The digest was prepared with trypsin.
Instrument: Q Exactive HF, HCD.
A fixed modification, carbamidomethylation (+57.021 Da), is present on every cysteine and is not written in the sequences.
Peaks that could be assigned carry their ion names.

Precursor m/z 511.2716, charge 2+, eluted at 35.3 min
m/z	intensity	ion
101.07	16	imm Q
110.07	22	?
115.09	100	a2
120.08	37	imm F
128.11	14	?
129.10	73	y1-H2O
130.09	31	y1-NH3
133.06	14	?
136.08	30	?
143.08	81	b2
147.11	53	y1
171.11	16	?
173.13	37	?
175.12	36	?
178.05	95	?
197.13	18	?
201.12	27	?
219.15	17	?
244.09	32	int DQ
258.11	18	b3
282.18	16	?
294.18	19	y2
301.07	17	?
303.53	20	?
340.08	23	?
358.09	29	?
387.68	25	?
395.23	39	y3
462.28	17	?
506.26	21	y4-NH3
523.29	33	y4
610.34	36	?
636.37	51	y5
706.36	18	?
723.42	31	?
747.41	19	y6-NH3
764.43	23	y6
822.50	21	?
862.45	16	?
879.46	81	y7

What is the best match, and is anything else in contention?
AADQIQTFK
How sure: confident

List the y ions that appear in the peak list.
y1, y2, y3, y4, y5, y6 and y7.

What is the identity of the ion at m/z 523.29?
The annotation at m/z 523.29 is y4, which stands for the last 4 residues (QTFK), charge 1+.

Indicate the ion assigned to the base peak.
The annotation at m/z 115.09 is a2, which stands for the first 2 residues (AA), charge 1+, minus CO.